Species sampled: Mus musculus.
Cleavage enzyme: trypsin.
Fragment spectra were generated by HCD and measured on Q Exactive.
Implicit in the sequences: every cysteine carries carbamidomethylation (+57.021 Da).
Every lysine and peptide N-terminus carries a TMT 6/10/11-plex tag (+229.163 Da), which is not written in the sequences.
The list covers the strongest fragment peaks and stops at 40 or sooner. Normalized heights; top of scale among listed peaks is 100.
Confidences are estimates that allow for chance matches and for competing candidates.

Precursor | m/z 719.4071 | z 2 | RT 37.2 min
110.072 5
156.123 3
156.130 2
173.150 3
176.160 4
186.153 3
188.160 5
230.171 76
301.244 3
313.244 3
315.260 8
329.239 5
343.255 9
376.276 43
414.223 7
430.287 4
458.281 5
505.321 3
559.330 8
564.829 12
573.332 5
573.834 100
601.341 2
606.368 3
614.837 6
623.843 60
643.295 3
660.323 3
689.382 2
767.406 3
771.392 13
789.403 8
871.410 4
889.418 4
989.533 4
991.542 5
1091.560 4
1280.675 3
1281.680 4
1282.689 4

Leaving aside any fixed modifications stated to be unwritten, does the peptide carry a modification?
No modification to report.

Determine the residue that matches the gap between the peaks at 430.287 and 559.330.
The difference is 129.043, which corresponds to glutamate (E), residue mass 129.043.

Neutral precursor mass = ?
(m/z − 1.00728) × 2 = 1436.800 Da.

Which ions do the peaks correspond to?
376.276: y1
505.321: y2
606.368: y3
343.255: b1
430.287: b2
559.330: b3
315.260: a1
230.171: intact tag

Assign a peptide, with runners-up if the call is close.
- LSEICTEK: 0.99